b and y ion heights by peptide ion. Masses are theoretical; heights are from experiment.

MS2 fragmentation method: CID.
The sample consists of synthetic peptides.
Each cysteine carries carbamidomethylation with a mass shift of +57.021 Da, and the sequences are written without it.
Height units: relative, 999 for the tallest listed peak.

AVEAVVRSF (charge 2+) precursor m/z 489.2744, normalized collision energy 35
	508.2878 999 y4
	725.4304 839 b7
	470.2609 779 b5
	253.1183 649 y2
	807.4359 440 y7
	409.2194 430 y3
	607.3562 420 y5
	812.4625 380 b8
	406.7349 360 b8^2
	166.0863 350 y1
	371.1925 350 b4
	678.3933 330 y6
	404.2216 280 y7^2
	569.3293 280 b6
	171.1128 190 b2
	300.1554 170 b3
	363.2189 100 b7^2
	453.7558 90 y8^2
	304.1818 50 y5^2
	339.7003 20 y6^2

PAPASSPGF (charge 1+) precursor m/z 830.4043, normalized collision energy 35
	662.3144 999 y7
	511.2511 230 b6
	320.1605 70 y3
	337.1870 60 b4
	665.3253 60 b8
	407.1925 40 y4
	424.2191 30 b5
	608.3038 30 b7
	494.2245 20 y5
	733.3515 20 y8
	266.1499 10 b3

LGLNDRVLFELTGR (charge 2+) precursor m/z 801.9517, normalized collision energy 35
	545.8220 999 y9^2
	1157.6313 340 b10
	446.2722 240 y4
	934.5356 230 y8
	835.4672 210 y7
	722.3832 170 y6
	881.5203 100 b8
	1028.5887 100 b9
	669.3679 90 b6
	575.3148 80 y5
	1270.7155 70 b11
	1428.7845 70 b13
	768.4363 60 b7
	745.4097 50 y13^2
	333.1881 40 y3
	716.8990 40 y12^2
	603.3355 30 y10^2
	660.3569 30 y11^2
	1371.7631 30 b12
	467.7715 20 y8^2
	513.2667 20 b5
	514.7980 20 b9^2
	579.3193 20 b10^2
	635.8613 20 b11^2
	1090.6367 20 y9
	686.3852 10 b12^2
	714.8959 10 b13^2

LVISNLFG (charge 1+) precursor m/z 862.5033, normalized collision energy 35
	787.4713 999 b7
	640.4028 879 b6
	527.3188 190 b5
	450.2347 40 y4
	749.4192 40 y7
	413.2758 30 b4

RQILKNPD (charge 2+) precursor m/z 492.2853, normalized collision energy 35
	753.4730 999 b6
	231.0975 939 y2
	639.4301 509 b5
	345.1405 160 y3
	511.3351 160 b4
	425.7665 140 b7^2
	377.2401 90 b6^2
	473.2354 60 y4
	398.2510 50 b3
	414.2347 50 y7^2
	320.2187 20 b5^2
	586.3195 20 y5

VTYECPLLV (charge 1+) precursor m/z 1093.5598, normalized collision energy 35
	976.4808 999 b8
	863.3968 180 b7
	441.3072 120 y4
	653.2599 90 b5
	601.3378 70 y5
	893.4437 40 y7
	730.3804 30 y6
	750.3127 10 b6

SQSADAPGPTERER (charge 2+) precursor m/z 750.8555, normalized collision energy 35
	506.7621 999 y9^2
	471.2436 90 y8^2
	422.7172 60 y7^2
	460.2627 30 y3
	489.1940 30 b5
	941.4799 30 y8
	1012.5170 30 y9
	1326.5920 30 b13
	304.1616 10 y2
	643.3102 10 y12^2
	787.4057 10 y6
	844.4272 10 y7

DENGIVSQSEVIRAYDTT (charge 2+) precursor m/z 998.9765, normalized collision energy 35
	726.3417 999 y6
	939.4474 889 b17^2
	1369.6594 629 y12
	831.4101 420 b15^2
	888.9236 400 b16^2
	1271.6113 370 b12
	930.4163 350 b9
	839.4258 340 y7
	1468.7278 300 y13
	1154.5688 260 y10
	1427.7125 220 b13
	938.4942 190 y8
	1498.7496 180 b14
	1158.5273 160 b11
	1661.8130 150 b15
	628.2937 140 b6
	529.2253 100 b5
	1067.5367 100 y9
	749.8784 90 b14^2
	1282.6273 90 y11
	714.3599 70 b13^2
	843.3843 70 b8
	876.9418 70 y16^2
	416.1412 60 b4
	1059.4589 60 b10
	570.2406 50 y5
	715.3257 50 b7
	941.4631 50 y17^2
	499.2035 40 y4
	534.2720 30 y9^2
	336.1401 20 y3
	791.4096 20 y14^2
	819.9203 20 y15^2
	1638.8334 20 y15
	1776.8398 20 b16
	685.3333 10 y12^2

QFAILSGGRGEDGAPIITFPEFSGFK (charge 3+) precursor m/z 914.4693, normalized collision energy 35
	691.8714 999 y12^2
	811.3985 719 y7
	1059.5145 599 y9
	1359.6652 500 b14
	958.4669 440 y8
	892.4705 390 b18^2
	1172.5986 370 y10
	785.4046 360 b16^2
	841.9467 340 b17^2
	1382.7355 300 y12
	1141.5762 240 y22^2
	680.3362 230 b14^2
	1233.6368 150 y24^2
	1041.5182 140 y20^2
	728.8626 130 b15^2
	966.0047 130 b19^2
	813.4141 100 y15^2
	1085.0342 100 y21^2
	1198.1183 100 y23^2
	1285.6827 50 y11
	573.3395 40 b5
	585.3031 40 y5
	1231.6066 40 b12
	1298.1476 40 b25^2
	347.1714 30 b3
	460.2554 30 b4
	586.8030 30 y10^2
	644.8177 30 b13^2
	930.5156 30 b9
	1013.0074 30 y19^2
	1079.0524 30 b21^2
	1116.5796 30 b11
	1196.1027 30 b23^2
	1288.6281 30 b13
	1510.7941 30 y14
	438.2347 20 y4
	558.7935 20 b11^2
	616.3069 20 b12^2
	643.3450 20 y11^2
	660.3715 20 b6
	714.3457 20 y6
	727.3900 20 y13^2
	755.9006 20 y14^2
	877.9354 20 y16^2
	1014.5311 20 b20^2
	1152.5865 20 b22^2
	1224.6133 20 b24^2
	276.1343 10 b2
	530.2609 10 y9^2